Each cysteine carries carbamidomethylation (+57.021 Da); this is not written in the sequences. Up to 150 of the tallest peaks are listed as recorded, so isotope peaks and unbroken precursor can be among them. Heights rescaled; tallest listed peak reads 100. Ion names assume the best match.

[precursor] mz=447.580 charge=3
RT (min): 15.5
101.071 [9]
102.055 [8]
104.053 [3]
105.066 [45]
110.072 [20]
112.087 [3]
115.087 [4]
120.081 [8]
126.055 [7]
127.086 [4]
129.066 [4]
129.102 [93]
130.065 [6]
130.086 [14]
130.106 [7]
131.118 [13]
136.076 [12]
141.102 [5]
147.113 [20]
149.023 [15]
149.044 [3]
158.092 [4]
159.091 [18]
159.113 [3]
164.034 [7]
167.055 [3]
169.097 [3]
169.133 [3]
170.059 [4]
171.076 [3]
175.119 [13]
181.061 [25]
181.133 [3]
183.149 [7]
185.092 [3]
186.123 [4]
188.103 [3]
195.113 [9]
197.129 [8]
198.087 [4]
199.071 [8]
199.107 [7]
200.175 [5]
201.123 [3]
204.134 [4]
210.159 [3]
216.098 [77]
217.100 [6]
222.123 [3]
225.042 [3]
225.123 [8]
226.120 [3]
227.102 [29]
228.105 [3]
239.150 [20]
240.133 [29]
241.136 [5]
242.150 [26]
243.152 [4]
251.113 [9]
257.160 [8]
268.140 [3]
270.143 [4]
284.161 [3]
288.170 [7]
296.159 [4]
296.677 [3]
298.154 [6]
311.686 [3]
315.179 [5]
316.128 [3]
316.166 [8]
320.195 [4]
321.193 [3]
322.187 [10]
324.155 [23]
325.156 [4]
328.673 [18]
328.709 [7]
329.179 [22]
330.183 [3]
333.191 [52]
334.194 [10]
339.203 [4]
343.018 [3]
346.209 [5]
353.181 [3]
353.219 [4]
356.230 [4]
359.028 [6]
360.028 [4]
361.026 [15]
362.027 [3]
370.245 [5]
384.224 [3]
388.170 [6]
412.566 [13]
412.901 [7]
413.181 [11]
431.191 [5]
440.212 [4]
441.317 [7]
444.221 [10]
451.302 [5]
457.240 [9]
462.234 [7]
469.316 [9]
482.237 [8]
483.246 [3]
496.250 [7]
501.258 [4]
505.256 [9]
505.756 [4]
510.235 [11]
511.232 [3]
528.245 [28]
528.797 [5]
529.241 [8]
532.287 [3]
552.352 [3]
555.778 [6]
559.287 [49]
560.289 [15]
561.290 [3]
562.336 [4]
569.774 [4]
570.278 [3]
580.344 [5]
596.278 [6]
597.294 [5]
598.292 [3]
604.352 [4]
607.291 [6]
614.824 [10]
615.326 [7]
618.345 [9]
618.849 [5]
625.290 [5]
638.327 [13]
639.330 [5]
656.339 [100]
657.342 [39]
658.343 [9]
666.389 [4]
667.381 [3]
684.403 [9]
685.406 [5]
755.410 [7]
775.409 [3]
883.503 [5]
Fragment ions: {"147.11": "y1+", "333.19": "y2+", "462.23": "y3+", "559.29": "y4+", "656.34": "y5+", "328.67": "y5++", "755.41": "y6+", "883.50": "y7+", "216.10": "b2+", "329.18": "b3+", "457.24": "b4+", "684.40": "b6+", "129.10": "y1-H2O+", "130.09": "y1-NH3+", "315.18": "y2-H2O+", "316.17": "y2-NH3+", "444.22": "y3-H2O+", "638.33": "y5-H2O+", "618.35": "y10-NH3++", "198.09": "b2-H2O+", "199.07": "b2-NH3+", "440.21": "b4-NH3+", "666.39": "b6-H2O+", "667.38": "b6-NH3+", "188.10": "a2+", "324.16": "int(PPE)", "356.23": "int(QKV)", "370.25": "int(LQK)", "413.18": "int(PEW)", "469.32": "int(LQKV)", "510.24": "int(PPEW)", "101.07": "imm Q", "102.06": "imm E", "159.09": "imm W", "130.11": "y1-H2O+ 13C", "217.10": "b2+ 13C", "325.16": "int(PPE) 13C", "330.18": "b3+ 13C", "334.19": "y2+ 13C", "560.29": "y4+ 13C", "561.29": "y4+ 13C2", "618.85": "y10-NH3++ 13C", "639.33": "y5-H2O+ 13C", "657.34": "y5+ 13C", "658.34": "y5+ 13C2", "685.41": "b6+ 13C"}
Suggested sequence: SQLQKVPPEWK with an M+1 precursor [0.85]
Mods: none; Chemical formula: C62H98N16O17; Theoretical neutral mass: 1338.7296 Da; Matched intensity: 51%; Source protein: Fibrinogen alpha chain (FGA, P02671); Location: 239-249; Taxon: Homo sapiens; Measured neutral mass: 1339.718 Da (M+1 peak); Stretches of unproven order: S1-Q2

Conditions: The analysed material came from Homo sapiens. Recorded for this sample: material: PBMC supernatant (secretome). The digest was prepared with trypsin. Fragment ions were generated by HCD.